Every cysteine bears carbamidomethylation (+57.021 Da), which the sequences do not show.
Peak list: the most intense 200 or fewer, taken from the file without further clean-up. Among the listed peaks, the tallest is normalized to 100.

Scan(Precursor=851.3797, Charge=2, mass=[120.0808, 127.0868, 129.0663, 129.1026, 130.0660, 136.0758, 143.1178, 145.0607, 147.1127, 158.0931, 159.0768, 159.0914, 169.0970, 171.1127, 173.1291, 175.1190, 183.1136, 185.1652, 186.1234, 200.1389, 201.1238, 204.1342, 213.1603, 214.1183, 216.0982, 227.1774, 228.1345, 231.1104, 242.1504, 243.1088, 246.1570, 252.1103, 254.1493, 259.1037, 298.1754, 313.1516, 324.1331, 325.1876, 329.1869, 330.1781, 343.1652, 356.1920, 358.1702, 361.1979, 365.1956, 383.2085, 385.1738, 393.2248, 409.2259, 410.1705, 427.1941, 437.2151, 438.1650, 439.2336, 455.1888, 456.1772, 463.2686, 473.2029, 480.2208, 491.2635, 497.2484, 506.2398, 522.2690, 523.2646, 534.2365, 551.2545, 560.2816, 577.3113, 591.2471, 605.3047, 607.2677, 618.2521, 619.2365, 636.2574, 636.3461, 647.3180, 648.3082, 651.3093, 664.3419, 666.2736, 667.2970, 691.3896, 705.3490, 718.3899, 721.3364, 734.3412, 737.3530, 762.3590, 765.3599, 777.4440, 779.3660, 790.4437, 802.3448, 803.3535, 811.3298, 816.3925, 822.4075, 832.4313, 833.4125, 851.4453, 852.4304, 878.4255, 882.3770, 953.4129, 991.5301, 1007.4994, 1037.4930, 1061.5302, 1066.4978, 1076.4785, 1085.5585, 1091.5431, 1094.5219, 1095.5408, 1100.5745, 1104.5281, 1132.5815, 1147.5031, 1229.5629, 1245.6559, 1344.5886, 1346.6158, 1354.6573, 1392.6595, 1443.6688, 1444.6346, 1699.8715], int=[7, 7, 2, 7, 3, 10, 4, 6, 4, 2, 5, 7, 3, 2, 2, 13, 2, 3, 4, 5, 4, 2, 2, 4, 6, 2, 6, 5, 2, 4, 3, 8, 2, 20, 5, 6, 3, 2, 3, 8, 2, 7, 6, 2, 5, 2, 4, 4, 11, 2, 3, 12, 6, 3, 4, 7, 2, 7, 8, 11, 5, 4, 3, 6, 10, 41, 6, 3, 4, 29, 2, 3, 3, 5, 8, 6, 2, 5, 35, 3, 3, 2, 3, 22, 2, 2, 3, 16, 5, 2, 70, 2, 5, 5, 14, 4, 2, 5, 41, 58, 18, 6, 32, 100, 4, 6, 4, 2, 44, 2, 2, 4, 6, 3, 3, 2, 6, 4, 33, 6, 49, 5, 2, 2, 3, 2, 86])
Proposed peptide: SGNVDYIAACEEAFR
Probability: 99%
Lower-ranked matches: none
Molecular formula: C72H108N20O26S
Error: -0.9 ppm
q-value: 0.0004
Neutral mass: 1700.745 Da
Residues whose order the peaks leave open: S1-G2, A9-C10, A13-F14
Fragment annotation: 120.0808 F immonium, 136.0758 Y immonium, 145.0607 b2, 158.0931 y1-NH3, 175.1190 y1, 186.1234 internal NV-CO, 214.1183 internal NV, 231.1104 a3, 259.1037 b3, 330.1781 a4, 358.1702 b4, 393.2248 y3, 455.1888 b5-H2O, 456.1772 b5-NH3, 473.2029 b5, 522.2690 y4, 618.2521 b6-H2O, 619.2365 b6-NH3, 636.2574 b6, 651.3093 y5, 803.3535 b8-NH3, 882.3770 y7, 953.4129 y8, 1066.4978 y9, 1229.5629 y10, 1344.5886 y11, 1443.6688 y12

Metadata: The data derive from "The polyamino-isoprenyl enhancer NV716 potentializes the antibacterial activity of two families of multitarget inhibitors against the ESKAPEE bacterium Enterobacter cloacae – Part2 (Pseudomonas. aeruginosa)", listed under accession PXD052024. Source species: Pseudomonas aeruginosa BWHPSA046. The proteins underwent trypsin digestion. Acquisition instrument: Q Exactive Plus. These are deconvoluted peaks, so an ion of higher charge, the precursor included, can appear at its 1+ m/z.